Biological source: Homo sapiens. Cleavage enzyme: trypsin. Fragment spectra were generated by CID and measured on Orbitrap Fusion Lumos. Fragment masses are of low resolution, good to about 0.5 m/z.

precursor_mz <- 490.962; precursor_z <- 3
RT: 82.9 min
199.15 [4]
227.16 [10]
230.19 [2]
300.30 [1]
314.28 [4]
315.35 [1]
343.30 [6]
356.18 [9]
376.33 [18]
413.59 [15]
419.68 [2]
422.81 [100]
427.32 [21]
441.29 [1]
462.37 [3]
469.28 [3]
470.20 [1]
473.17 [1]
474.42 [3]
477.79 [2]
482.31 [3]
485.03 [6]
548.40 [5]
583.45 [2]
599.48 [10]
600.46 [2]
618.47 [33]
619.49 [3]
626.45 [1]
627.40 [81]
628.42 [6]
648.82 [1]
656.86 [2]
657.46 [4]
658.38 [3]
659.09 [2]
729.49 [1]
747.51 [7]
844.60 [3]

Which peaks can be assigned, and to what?
- 376.33: y1
- 618.47: y3
- 747.51: y4
- 844.60: y5
- 422.81: y5 2+
- 343.30: b1
- 627.40: b3
- 314.28: b3 2+
- 427.32: b5 2+
- 548.40: b7 2+
- 462.37: a2
- 599.48: a3
- 485.03: prec-H2O 3+
- 619.49: y3 iso1
- 628.42: b3 iso1

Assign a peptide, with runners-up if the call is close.
(+229.16)-LFHPEELK(+229.16)
Confidence: very strong
Alternatives: none found

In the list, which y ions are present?
y1, y3, y4 and y5.

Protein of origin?
E3 ISG15--protein ligase HERC5 (HERC5, Q9UII4), residues 899 to 906.

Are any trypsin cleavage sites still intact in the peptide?
No missed cleavages.